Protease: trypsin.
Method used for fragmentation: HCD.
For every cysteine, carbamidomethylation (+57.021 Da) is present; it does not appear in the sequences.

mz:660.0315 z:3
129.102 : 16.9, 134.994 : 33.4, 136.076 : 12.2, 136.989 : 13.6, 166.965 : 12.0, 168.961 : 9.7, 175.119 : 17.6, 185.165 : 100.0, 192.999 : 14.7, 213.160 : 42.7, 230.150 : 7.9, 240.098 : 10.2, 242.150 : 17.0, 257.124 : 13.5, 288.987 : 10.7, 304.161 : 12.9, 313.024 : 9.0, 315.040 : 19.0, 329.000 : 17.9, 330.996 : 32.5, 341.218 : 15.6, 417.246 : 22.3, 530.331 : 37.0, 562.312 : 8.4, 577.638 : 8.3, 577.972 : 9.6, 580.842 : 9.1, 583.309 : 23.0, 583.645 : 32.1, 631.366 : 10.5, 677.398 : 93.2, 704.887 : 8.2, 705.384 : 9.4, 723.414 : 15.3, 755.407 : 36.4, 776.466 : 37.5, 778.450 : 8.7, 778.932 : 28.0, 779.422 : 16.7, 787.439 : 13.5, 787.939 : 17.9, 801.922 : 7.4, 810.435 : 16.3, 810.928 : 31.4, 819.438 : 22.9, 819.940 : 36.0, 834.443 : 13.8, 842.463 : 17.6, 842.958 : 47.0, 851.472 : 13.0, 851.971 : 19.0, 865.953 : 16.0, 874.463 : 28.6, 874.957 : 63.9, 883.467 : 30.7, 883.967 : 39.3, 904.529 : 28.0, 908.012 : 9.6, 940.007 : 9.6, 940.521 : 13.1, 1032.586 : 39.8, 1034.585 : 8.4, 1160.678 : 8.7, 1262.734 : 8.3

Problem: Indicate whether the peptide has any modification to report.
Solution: Modified: yes (oxidation on M6).

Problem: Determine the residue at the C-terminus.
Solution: R = arginine.

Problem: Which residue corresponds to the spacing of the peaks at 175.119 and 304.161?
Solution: The gap amounts to 129.042; the matching residue is glutamate (E) at residue mass 129.043.

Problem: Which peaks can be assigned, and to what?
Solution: a2 (185.17), y5 (677.40), y14-NH3 2+ (874.96), b2 (213.16), y8 (1032.59), y14 2+ iso1 (883.97), y6 (776.47), y4 (530.33), y12 2+ (755.41), y13 2+ iso1 (819.94), y13-NH3 2+ (810.93), y14 2+ (883.47), y14-H2O 2+ (874.46), y7 (904.53), y13 2+ (819.44), y3 (417.25), y14-CH4SO 2+ iso1 (851.97), y13-CH4SO 2+ iso1 (787.94), y1 (175.12), internal-LQ (242.15), y13-H2O 2+ (810.44), b3 (341.22), y12-CH4SO 2+ (723.41), internal-QQ (257.12), y13-CH4SO 2+ (787.44), y14-CH4SO 2+ (851.47), y2 (304.16), y10 2+ (631.37), y15-CH4SO 2+ (908.01), y15 2+ (940.01), y11 2+ iso1 (705.38), y9 2+ (580.84), y9 (1160.68), y11 2+ (704.89), internal-TK (230.15)

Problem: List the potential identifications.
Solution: VLQQTM(ox)TKQQVFLLER (prob. 99%)

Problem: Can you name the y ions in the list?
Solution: y1, y2, y3, y4, y5, y6, y7, y8, y9, y10, y11, y12, y13, y14 and y15.

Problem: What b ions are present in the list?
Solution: b2 and b3.

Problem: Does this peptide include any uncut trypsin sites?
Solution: 1, namely after K8.